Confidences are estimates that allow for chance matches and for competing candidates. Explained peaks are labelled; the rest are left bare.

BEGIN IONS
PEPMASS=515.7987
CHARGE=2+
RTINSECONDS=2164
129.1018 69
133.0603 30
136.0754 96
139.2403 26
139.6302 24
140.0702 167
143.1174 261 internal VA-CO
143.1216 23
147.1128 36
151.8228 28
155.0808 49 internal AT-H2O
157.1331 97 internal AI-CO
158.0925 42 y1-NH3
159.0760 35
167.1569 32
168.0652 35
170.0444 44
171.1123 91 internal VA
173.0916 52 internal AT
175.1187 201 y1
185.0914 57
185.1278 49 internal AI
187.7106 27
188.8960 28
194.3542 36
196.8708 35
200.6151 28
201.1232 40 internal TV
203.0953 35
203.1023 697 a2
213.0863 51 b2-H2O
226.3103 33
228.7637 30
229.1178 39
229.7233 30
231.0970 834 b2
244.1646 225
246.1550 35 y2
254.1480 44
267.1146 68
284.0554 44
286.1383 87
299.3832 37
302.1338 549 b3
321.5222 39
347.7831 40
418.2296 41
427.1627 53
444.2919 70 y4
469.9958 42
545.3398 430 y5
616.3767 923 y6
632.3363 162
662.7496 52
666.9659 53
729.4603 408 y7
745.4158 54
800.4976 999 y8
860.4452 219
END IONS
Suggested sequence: TEAIATVVAR - 0.99
Elemental formula: C44H79N13O15 | Monoisotopic mass: 1029.5819 Da | Error: +1.0 ppm | Explained intensity: 72% | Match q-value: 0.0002 | Protein: Sodium-independent anion transporter (THSYN_14085, A0A2K8UA75) | Location: 571-580

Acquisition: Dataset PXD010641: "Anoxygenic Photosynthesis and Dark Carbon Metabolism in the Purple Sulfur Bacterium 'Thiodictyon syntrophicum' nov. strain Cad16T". Organism: Candidatus Thiodictyon syntrophicum str. Cad16. Sample conditions: strain: Cad16T; genome: GCA_002813775.1; material: cells from in situ dialysis bag culture; medium: autotrophic Pfennig's medium II; setting: Lake Cadagno chemocline, in situ. The proteins had been digested by trypsin. Which instrument and fragmentation? Q Exactive and HCD.